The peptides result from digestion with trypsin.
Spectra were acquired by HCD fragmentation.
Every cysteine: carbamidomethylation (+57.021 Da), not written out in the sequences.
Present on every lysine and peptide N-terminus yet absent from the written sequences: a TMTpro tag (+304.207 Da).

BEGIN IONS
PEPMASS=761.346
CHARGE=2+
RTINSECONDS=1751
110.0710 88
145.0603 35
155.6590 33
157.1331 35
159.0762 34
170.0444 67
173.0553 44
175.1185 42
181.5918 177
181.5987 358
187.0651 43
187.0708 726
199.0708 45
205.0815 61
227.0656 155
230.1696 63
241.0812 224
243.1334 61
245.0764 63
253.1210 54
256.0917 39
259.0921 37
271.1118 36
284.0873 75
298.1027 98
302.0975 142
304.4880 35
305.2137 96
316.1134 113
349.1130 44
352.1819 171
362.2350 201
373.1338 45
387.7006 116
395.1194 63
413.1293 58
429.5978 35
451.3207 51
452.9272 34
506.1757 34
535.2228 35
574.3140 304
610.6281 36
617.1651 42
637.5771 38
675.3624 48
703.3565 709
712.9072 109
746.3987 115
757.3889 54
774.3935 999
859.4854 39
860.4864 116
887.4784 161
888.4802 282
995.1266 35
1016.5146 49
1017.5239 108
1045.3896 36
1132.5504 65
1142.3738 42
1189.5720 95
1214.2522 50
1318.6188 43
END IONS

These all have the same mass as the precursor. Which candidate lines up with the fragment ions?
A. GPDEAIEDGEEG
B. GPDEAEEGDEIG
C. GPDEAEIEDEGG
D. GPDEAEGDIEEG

GPDEAIEDGEEG, listed as A. b and y ions matched in the spectrum: 8 for A, 4 for B, 6 for C and 5 for D.

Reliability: 0.99
Assigned peaks:
b5	774.3935
y2-H2O	187.0708
b4	703.3565
b3	574.3140
internal-EE-H2O	241.0812
b1	362.2350
b6	887.4784
internal-DE-H2O	227.0656
internal-EDG	302.0975
a5	746.3987
y3-H2O	316.1134
whole tag	305.2137
internal-EDG-H2O	284.0873
internal-DE	245.0764
internal-IE	243.1334
y2	205.0815
b7	1016.5146
a4	675.3624
y4-H2O	373.1338
internal-DG	173.0553
a6	859.4854
internal-EE	259.0921
y10-H2O	1045.3896
internal-DG-CO	145.0603
y5	506.1757